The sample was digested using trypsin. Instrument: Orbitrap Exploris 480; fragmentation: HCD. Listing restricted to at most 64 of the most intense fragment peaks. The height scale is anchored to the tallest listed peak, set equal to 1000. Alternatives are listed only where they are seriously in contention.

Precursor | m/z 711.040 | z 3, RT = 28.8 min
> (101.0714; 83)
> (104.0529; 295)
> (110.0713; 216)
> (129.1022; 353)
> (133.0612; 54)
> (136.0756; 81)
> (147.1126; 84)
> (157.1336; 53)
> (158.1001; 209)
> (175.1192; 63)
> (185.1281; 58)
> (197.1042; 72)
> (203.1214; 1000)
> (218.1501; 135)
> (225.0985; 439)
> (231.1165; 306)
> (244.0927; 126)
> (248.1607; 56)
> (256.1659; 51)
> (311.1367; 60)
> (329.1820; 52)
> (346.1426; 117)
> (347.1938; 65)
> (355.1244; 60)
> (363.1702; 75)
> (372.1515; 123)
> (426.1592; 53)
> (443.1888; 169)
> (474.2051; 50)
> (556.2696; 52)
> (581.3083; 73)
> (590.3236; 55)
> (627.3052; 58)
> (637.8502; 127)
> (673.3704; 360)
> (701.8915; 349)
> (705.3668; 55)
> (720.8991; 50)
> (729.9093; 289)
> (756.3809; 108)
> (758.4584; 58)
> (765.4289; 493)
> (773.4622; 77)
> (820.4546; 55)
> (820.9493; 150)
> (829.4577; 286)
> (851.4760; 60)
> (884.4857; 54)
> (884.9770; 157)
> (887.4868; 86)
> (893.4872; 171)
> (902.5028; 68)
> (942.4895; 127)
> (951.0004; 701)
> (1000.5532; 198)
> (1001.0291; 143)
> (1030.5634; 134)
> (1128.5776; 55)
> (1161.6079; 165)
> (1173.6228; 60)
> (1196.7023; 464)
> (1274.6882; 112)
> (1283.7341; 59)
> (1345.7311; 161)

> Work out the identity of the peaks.
147.11 is y1 +K, 218.15 is y2 +A, 347.19 is y3 +E, 773.46 is y7, 902.50 is y8 +E, 1030.56 is y9 +Q, 1161.61 is y10 +M, 581.31 is y10^2+, 1274.69 is y11 +L, 637.85 is y11^2+, 1345.73 is y12 +A, 673.37 is y12^2+, 729.91 is y13^2+ +I, 765.43 is y14^2+ +A, 829.46 is y15^2+ +Q, 893.49 is y16^2+ +Q, 951.00 is y17^2+ +D, 231.12 is b2 +MV, 346.14 is b3 +D, 474.21 is b4 +Q, 129.10 is y1-H2O, 329.18 is y3-H2O, 884.49 is y8-H2O, 720.90 is y13-H2O^2+, 820.45 is y15-H2O^2+, 820.95 is y15-NH3^2+, 884.98 is y16-NH3^2+, 942.49 is y17-NH3^2+, 203.12 is a2, 705.37 is parent-NH3^3+, 157.13 is AI-CO internal, 185.13 is AI internal, 244.09 is DQ internal, 256.17 is AIA internal, 372.15 is DQQ internal, 443.19 is DQQA internal, 101.07 is imm Q, 104.05 is imm M

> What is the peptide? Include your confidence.
* MVDQQAIALMQEARAKEAK, near certain

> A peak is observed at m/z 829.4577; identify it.
m/z 829.4577 is assigned as y15^2+, that is, the last 15 residues (QAIALMQEARAKEAK), charge 2+.

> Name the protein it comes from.
Tetratricopeptide TPR_2 repeat protein (Amuc_0610, B2UPH0), residues 35 to 53.

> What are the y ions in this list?
y1, y2, y3, y7, y8, y9, y10, y11, y12, y13, y14, y15, y16 and y17.

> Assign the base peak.
At m/z 203.1214: a2, corresponding to the first 2 residues (MV), charge 1+, minus CO.